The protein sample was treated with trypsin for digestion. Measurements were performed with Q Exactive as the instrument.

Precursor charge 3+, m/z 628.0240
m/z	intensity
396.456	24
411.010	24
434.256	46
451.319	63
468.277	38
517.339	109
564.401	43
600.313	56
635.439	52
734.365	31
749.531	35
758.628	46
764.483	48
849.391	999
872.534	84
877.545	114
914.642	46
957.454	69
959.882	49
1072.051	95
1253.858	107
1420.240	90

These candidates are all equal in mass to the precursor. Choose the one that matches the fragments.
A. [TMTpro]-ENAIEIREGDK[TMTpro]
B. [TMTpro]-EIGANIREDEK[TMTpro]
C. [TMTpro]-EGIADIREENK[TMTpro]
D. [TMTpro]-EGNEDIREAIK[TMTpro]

[TMTpro]-EGNEDIREAIK[TMTpro], candidate D.

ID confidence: confident, 99%
Marked peaks:
451.319: y1
564.401: y2
635.439: y3
764.483: y4
517.339: y6(2+)
434.256: b1
734.365: b4
849.391: b5